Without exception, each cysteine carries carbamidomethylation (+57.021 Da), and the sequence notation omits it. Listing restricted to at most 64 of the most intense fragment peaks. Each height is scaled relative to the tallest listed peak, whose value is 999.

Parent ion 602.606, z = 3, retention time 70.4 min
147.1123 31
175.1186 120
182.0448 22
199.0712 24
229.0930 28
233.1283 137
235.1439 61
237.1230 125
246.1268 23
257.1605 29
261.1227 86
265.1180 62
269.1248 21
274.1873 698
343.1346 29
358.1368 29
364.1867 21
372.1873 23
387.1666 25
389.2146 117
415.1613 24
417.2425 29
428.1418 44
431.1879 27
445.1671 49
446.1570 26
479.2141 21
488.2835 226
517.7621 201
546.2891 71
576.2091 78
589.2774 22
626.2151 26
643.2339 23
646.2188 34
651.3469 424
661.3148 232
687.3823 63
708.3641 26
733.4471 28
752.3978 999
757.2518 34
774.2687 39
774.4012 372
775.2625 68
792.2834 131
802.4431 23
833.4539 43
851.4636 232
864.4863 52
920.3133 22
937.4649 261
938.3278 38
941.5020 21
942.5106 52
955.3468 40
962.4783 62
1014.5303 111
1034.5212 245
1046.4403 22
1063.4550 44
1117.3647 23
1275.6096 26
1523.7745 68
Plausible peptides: {"MSQNDSEYVTYVDVR": "99%"}
Modifications: none | Calculated monoisotopic mass: 1804.7938 Da | Intensity explained: 59% | Cleavages seen: 9 of 14 | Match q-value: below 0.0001
Identified fragments: 752.3978: y6, 274.1873: y2, 651.3469: y5, 851.4636: y7, 488.2835: y4, 792.2834: b7, 237.1230: internal-TY-CO, 175.1186: y1, 389.2146: y3, 1014.5303: y8, 576.2091: b5, 775.2625: b7-NH3, 265.1180: internal-TY, 445.1671: internal-SQND, 833.4539: y7-H2O, 955.3468: b8, 774.2687: b7-H2O, 938.3278: b8-NH3, 646.2188: b6-NH3, 257.1605: y2-NH3, 358.1368: internal-QND, 372.1873: y3-NH3, 479.2141: internal-SEYV, 364.1867: internal-YVT

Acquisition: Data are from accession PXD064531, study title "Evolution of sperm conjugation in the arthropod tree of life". Recorded for this sample: organism: Cuerna striata; material: spermatostyles (pooled from several males); extract: SDS-PAGE gel slice, in-gel tryptic digest; fraction: gel slice 2. Cleaved with trypsin. Note that the instrument was Orbitrap Fusion Lumos.